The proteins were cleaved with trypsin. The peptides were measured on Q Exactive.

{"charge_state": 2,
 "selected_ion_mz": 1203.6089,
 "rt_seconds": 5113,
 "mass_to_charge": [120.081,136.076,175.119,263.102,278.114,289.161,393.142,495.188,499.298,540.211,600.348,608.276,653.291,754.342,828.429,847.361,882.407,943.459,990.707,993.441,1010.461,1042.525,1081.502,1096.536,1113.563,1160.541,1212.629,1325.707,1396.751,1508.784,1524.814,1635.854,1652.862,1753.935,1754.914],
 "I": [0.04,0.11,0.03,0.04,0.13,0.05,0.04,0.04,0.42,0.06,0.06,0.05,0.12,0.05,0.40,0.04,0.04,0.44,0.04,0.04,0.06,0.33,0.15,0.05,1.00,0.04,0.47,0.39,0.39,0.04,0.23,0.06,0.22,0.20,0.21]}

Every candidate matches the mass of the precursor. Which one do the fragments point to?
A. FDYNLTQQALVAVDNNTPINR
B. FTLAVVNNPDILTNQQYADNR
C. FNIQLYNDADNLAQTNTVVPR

A

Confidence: very high
Labelled peaks: 120.081 immonium F, 136.076 immonium Y, 175.119 y1+, 263.102 b2+, 278.114 int YN, 289.161 y2+, 393.142 int DYN, 499.298 y4+, 540.211 b4+, 600.348 y5+, 653.291 b5+, 754.342 b6+, 828.429 y7+, 882.407 b7+, 943.459 y8+, 993.441 b8-NH3+, 1010.461 b8+, 1042.525 y9+, 1081.502 b9+, 1096.536 y10-NH3+, 1113.563 y10+, 1212.629 y11+, 1325.707 y12+, 1396.751 y13+, 1524.814 y14+, 1635.854 y15-NH3+, 1652.862 y15+, 1753.935 y16+